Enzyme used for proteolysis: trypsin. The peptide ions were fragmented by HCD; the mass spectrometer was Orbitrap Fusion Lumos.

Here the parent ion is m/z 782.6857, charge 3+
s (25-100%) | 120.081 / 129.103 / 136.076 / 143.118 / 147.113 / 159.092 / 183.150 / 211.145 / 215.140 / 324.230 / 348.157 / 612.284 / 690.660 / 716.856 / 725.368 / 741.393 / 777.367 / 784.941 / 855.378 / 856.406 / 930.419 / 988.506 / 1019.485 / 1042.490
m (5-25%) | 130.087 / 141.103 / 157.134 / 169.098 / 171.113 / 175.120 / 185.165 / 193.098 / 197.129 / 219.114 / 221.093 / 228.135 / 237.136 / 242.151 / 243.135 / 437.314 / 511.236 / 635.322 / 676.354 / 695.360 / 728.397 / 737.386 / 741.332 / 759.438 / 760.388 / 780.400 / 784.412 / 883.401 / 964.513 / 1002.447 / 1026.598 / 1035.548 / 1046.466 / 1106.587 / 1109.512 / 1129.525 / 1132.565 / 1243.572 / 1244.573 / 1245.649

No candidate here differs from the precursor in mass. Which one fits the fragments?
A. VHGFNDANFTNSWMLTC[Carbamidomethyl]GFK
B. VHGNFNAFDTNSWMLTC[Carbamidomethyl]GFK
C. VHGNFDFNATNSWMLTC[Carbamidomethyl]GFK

A. b and y ions matched: 12 for A, 10 for B and 10 for C.

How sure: almost certain, 99%
What each peak is: {"147.11": "y1 +K", "511.24": "y4 +C[Carbamidomethyl]GF", "612.28": "y5 +T", "725.37": "y6 +L", "856.41": "y7 +M", "1042.49": "y8 +W", "1129.53": "y9 +S", "1243.57": "y10 +N", "237.14": "b2 +VH", "741.33": "b7", "855.38": "b8 +N", "1002.45": "b9 +F", "129.10": "y1-H2O", "130.09": "y1-NH3", "1046.47": "y18-H2O 2+", "120.08": "Imm-F", "159.09": "Imm-W", "1244.57": "y10 isotope"}